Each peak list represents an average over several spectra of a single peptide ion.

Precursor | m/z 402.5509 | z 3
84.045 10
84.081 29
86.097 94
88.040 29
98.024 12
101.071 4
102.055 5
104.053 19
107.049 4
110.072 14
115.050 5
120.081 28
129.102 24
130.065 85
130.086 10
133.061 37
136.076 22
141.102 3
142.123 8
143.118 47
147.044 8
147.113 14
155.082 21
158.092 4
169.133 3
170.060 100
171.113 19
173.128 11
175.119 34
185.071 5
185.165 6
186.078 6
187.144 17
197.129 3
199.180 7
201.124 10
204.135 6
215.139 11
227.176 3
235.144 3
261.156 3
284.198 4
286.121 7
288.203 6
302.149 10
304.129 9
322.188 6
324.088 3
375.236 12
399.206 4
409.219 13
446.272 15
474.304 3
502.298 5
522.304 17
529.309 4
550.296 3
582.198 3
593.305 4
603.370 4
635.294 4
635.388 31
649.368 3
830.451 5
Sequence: ITPGMLM(ox)ASLR, probability 95%; else ITPGM(ox)LMASLR, probability 5%
Positional isomers that this scan does not fully resolve.
Molecular formula: C51H92N14O15S2
Theoretical neutral mass: 1204.6308 Da
Bonds covered: 6 of 10
From protein: Dihydroxy-acid dehydratase (ilvD, P05791)
Protein positions: 125-135
Fragment ions under the best match: y1+ = 175.12; y2+ = 288.20; y3+ = 375.24; y4+ = 446.27; y5+ = 593.31; b2+ = 215.14; y1-NH3+ = 158.09; y5-CH4SO+ = 529.31; y8-CH4SO+ = 830.45; b2-H2O+ = 197.13; a2+ = 187.14; a3+ = 284.20; internal-PGM = 286.12; internal-GML = 302.15; internal-PGML = 399.21; immonium L/I = 86.10; immonium M = 104.05

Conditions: The biological source of the sample is Escherichia coli. For these spectra the fragmentation method was HCD.